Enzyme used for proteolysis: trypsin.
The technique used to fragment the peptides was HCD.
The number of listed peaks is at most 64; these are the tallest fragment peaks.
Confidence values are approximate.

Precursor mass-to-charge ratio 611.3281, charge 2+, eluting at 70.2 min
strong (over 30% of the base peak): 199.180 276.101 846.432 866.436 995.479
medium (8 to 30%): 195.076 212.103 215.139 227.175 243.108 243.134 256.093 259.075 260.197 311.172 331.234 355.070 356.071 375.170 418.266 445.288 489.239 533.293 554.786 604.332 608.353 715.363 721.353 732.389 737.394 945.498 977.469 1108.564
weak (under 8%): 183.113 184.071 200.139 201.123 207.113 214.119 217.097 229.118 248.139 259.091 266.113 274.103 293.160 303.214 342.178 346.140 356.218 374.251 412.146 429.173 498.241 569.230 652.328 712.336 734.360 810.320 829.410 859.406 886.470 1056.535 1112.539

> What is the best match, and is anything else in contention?
ILEEEYAAKR
Estimated confidence: near certain
Also possible: none

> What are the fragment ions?
303.214: y2
374.251: y3
445.288: y4
608.353: y5
737.394: y6
866.436: y7
995.479: y8
498.241: y8^2
1108.564: y9
554.786: y9^2
227.175: b2
356.218: b3
977.469: y8-H2O
489.239: y8-H2O^2
199.180: a2